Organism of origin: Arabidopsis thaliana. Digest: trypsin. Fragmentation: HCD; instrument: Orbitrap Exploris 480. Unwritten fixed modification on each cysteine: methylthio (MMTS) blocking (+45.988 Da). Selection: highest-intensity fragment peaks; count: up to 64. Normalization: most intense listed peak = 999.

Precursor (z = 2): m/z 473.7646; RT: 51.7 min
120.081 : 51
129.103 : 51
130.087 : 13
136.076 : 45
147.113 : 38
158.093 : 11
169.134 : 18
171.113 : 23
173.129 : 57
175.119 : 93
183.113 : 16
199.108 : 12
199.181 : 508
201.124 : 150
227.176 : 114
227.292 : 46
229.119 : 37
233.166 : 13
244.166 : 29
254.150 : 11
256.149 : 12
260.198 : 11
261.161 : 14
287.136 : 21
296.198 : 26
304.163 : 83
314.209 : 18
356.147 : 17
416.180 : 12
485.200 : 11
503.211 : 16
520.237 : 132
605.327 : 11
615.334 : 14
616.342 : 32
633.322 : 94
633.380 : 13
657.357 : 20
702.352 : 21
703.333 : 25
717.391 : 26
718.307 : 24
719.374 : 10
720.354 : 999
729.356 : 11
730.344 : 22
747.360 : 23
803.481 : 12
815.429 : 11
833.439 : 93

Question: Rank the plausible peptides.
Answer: LISLSEER (firm, 99%)

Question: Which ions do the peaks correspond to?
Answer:
- 175.119: y1
- 304.163: y2
- 520.237: y4
- 633.322: y5
- 720.354: y6
- 833.439: y7
- 227.176: b2
- 314.209: b3
- 158.093: y1-NH3
- 287.136: y2-NH3
- 416.180: y3-NH3
- 503.211: y4-NH3
- 703.333: y6-NH3
- 815.429: y7-H2O
- 296.198: b3-H2O
- 199.181: a2
- 173.129: int(IS-CO)
- 183.113: int(IS-H2O)
- 201.124: int(IS)

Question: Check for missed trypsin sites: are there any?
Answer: It has none.

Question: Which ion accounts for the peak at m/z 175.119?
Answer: The ion at m/z 175.119 is y1, corresponding to the last residue (R), charge 1+.

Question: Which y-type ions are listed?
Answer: y1, y2, y4, y5, y6 and y7.

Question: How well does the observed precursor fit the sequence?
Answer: The m/z should be 473.7638 in theory, so the error is +1.6 ppm.